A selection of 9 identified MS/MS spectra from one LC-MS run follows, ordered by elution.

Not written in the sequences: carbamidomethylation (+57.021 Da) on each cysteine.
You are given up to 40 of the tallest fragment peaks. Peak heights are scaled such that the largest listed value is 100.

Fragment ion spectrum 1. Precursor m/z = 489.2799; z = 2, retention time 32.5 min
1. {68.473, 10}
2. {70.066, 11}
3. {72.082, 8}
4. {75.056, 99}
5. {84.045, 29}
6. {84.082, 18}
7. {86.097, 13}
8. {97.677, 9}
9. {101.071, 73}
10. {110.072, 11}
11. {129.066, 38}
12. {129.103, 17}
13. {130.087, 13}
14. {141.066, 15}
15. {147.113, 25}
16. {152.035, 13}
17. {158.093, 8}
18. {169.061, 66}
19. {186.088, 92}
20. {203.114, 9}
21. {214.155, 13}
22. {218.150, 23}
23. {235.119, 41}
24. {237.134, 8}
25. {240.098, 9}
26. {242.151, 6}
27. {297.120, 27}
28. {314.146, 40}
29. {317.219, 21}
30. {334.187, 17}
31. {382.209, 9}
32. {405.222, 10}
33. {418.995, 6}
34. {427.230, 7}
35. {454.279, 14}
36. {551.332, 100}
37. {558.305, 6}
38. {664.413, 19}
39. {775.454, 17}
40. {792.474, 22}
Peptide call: GQQLPHVAK
Assignment confidence: confident
Monoisotopic mass: 976.5454 Da; Matched intensity: 77%; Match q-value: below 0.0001; Precursor neutral mass: 976.545 Da
Matched peaks:
mz,ion
551.33,y5
186.09,b2
101.07,Imm-Q
169.06,b2-NH3
235.12,internal PH
314.15,b3
84.05,Imm-Q-NH3
297.12,b3-NH3
147.11,y1
218.15,y2
792.47,y7
317.22,y3
664.41,y6
84.08,Imm-K-NH3
129.10,y1-H2O
334.19,internal PHV
775.45,y7-NH3
454.28,y4
86.10,Imm-L/I
130.09,y1-NH3
214.16,internal QL-CO
110.07,Imm-H
70.07,Imm-P
405.22,internal PHVA
158.09,a2
72.08,Imm-V
237.13,internal HV
427.23,b4
242.15,internal QL

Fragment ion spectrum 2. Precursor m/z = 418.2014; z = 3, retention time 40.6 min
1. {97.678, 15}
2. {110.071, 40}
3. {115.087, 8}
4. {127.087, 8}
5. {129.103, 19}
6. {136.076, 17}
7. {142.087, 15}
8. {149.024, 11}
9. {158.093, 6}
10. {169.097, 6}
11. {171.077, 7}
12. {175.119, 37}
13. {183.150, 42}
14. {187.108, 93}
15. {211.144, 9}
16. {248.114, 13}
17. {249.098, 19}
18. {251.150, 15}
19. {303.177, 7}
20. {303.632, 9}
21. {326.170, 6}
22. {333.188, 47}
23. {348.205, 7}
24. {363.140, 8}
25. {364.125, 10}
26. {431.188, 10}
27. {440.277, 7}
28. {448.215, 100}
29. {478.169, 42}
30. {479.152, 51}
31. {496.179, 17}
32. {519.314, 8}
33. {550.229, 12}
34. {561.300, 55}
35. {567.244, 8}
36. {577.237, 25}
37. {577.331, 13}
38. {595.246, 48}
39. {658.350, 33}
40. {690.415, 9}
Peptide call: QHDDVPLDSAR
Assignment confidence: confident
Monoisotopic mass: 1251.5844 Da; Matched intensity: 68%; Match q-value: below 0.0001; Precursor neutral mass: 1251.582 Da
Matched peaks:
mz,ion
448.22,y4
561.30,y5
479.15,b4-NH3
595.25,b5
333.19,y3
478.17,b4-H2O
183.15,internal PL-CO
110.07,Imm-H
175.12,y1
658.35,y6
577.24,b5-H2O
249.10,b2-NH3
496.18,b4
248.11,b2-H2O
431.19,y4-NH3
364.13,b3-NH3
211.14,internal PL
363.14,b3-H2O
158.09,y1-NH3
326.17,internal PLD

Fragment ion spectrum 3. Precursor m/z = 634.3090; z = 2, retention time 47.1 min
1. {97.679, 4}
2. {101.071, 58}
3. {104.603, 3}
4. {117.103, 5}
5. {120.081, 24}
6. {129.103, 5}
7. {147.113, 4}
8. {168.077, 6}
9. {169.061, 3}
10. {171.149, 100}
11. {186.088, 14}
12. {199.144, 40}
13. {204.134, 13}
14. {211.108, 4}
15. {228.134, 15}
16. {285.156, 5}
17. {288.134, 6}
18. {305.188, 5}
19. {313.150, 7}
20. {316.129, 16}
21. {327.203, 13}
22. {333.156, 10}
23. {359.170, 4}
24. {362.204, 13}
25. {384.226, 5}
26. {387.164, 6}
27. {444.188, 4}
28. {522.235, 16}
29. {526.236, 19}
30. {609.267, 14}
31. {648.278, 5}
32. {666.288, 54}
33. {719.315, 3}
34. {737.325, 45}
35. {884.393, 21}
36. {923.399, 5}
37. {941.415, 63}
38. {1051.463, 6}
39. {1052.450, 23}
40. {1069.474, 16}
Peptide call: VVQGFAGSCGTGK
Assignment confidence: confident
Monoisotopic mass: 1266.6027 Da; Matched intensity: 89%; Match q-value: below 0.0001; Precursor neutral mass: 1266.603 Da
Matched peaks:
mz,ion
171.15,a2
941.42,y10
101.07,Imm-Q
666.29,y7
737.33,y8
199.14,b2
120.08,Imm-F
1052.45,y11-NH3
884.39,y9
526.24,y11-H2O++
522.24,y5
1069.47,y11
228.13,internal VQ
186.09,internal QG
609.27,y6
204.13,y2
327.20,b3
362.20,y4
333.16,internal QGF
1051.46,y11-H2O
129.10,y1-H2O
285.16,internal VQG
384.23,b4
648.28,y7-H2O
923.40,y10-H2O
147.11,y1
719.32,y8-H2O

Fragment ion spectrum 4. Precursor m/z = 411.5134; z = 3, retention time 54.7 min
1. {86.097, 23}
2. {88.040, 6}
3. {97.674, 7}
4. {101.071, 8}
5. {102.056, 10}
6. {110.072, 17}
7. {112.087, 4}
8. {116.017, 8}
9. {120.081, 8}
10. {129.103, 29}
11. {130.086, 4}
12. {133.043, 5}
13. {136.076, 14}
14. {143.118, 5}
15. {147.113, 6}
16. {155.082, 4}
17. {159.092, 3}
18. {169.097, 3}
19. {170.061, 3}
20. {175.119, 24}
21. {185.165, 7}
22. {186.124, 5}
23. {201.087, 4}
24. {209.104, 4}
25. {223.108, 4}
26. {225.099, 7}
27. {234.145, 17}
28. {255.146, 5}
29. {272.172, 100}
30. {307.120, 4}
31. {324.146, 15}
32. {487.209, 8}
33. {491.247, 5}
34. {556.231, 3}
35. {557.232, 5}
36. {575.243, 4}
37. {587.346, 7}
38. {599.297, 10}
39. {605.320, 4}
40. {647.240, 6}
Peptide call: WHYCAQDPR
Assignment confidence: confident
Monoisotopic mass: 1231.5193 Da; Matched intensity: 52%; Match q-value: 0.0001; Precursor neutral mass: 1231.518 Da
Matched peaks:
mz,ion
272.17,y2
175.12,y1
110.07,Imm-H
324.15,b2
136.08,Imm-Y
101.07,Imm-Q
487.21,b3
88.04,Imm-D
647.24,b4
133.04,Imm-C(cam)
255.15,y2-NH3
112.09,Imm-R-NH3
159.09,Imm-W

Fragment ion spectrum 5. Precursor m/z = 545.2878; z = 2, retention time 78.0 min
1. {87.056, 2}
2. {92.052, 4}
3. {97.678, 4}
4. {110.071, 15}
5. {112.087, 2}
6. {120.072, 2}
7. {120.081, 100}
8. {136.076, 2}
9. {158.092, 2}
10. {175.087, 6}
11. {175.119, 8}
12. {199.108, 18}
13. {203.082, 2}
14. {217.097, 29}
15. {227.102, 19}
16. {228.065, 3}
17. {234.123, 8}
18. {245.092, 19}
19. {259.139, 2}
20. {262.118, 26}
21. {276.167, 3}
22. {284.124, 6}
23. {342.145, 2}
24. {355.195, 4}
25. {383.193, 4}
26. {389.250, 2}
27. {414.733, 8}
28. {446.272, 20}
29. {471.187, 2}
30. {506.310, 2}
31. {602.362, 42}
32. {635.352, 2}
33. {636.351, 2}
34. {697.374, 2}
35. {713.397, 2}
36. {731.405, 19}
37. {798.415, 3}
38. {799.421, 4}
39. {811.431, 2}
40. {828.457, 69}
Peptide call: FNPEGVGLTR
Assignment confidence: confident
Monoisotopic mass: 1088.5615 Da; Matched intensity: 82%; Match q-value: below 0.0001; Precursor neutral mass: 1088.561 Da
Matched peaks:
mz,ion
120.08,Imm-F
828.46,y8
602.36,y6
262.12,b2
446.27,y4
731.41,y7
227.10,internal PE
245.09,b2-NH3
199.11,internal PE-CO
175.12,y1
234.12,a2
414.73,y8++
284.12,internal PEG
383.19,internal PEGV
276.17,y2
713.40,y7-H2O
87.06,Imm-N
259.14,y2-NH3
112.09,Imm-R-NH3
471.19,b4-NH3
389.25,y3
342.15,b3-NH3
158.09,y1-NH3
811.43,y8-NH3

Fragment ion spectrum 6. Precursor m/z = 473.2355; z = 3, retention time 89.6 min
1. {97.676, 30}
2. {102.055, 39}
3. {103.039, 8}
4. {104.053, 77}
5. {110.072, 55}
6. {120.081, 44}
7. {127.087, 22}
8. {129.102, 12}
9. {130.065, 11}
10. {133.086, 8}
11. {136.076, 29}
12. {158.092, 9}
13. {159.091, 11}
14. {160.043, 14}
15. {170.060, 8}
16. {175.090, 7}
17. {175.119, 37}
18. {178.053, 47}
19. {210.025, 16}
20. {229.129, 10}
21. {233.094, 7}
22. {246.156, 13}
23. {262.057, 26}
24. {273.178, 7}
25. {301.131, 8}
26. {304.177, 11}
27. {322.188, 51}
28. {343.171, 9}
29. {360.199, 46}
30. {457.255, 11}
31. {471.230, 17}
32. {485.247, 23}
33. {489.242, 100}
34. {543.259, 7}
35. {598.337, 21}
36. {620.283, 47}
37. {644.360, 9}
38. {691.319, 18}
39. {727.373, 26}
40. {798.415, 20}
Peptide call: ALHYLEAMENAR
Assignment confidence: confident
Monoisotopic mass: 1416.6820 Da; Matched intensity: 70%; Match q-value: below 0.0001; Precursor neutral mass: 1416.685 Da
Matched peaks:
mz,ion
489.24,y4
104.05,Imm-M
110.07,Imm-H
322.19,b3
620.28,y5
360.20,y3
102.06,Imm-E
175.12,y1
136.08,Imm-Y
727.37,b6
485.25,b4
598.34,b5
798.42,b7
691.32,y6
471.23,y4-H2O
246.16,y2
304.18,b3-H2O
457.26,a4
229.13,y2-NH3
158.09,y1-NH3
343.17,y3-NH3
301.13,internal HY
543.26,internal HYLE

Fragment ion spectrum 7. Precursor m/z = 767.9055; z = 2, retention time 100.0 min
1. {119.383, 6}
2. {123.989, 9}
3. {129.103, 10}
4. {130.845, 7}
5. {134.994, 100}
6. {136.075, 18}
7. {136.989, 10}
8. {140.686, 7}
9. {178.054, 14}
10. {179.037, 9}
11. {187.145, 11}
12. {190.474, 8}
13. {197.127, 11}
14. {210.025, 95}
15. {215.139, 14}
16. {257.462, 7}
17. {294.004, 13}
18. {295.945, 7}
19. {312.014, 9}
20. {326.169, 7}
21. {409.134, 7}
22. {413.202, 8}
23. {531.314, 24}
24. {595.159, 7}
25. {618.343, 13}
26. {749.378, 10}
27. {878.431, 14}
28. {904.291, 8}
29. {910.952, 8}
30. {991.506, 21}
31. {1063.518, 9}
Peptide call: LTETVLEMSPTSVK
Assignment confidence: probable
Monoisotopic mass: 1533.7960 Da; Matched intensity: 27%; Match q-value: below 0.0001; Precursor neutral mass: 1533.796 Da
Matched peaks:
mz,ion
531.31,y5
991.51,y9
878.43,y8
215.14,b2
618.34,y6
187.15,a2
197.13,b2-H2O
129.10,y1-H2O
749.38,y7
326.17,b3-H2O

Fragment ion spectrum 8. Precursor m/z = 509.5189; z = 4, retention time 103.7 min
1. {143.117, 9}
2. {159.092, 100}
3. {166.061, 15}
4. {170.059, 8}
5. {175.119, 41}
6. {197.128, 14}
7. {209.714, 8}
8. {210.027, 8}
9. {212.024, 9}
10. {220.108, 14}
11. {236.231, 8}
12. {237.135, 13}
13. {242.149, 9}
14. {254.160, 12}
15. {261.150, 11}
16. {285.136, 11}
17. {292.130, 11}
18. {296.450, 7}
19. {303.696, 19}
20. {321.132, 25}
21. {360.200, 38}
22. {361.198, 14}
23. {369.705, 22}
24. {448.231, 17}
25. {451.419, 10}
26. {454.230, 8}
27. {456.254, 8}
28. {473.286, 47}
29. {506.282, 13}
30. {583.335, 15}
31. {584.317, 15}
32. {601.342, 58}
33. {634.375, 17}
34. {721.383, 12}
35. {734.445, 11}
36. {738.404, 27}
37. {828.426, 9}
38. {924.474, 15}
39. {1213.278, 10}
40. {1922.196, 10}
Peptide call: VHRQLWYQWHQIANR
Assignment confidence: confident
Monoisotopic mass: 2034.0449 Da; Matched intensity: 62%; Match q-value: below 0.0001; Precursor neutral mass: 2034.046 Da
Matched peaks:
mz,ion
159.09,Imm-W
601.34,y5
473.29,y4
175.12,y1
360.20,y3
738.40,y6
369.71,y6++
634.38,b5
584.32,y5-NH3
924.47,y7
237.14,b2
721.38,y6-NH3
292.13,internal YQ
261.15,b4++
242.15,internal QL
456.25,y4-NH3
454.23,y7-NH3++

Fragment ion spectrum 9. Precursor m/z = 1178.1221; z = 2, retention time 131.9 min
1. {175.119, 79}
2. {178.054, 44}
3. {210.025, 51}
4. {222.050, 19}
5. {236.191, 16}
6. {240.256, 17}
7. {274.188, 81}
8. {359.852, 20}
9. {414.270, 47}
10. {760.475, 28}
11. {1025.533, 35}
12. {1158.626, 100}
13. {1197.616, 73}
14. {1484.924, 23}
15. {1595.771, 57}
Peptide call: LRYTLLPWDATPPEEAVEVR
Assignment confidence: probable
Monoisotopic mass: 2354.2270 Da; Matched intensity: 66%; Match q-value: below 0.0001; Precursor neutral mass: 2354.230 Da
Matched peaks:
mz,ion
1158.63,b9
274.19,y2
175.12,y1
1197.62,y11
1595.77,y14
1025.53,y9
760.48,b6

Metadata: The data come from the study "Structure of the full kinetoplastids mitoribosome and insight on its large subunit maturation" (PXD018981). Species in the dataset: Leishmania tarentolae and Trypanosoma cruzi cruzi. For digestion, trypsin was used. Acquired on Q Exactive with HCD.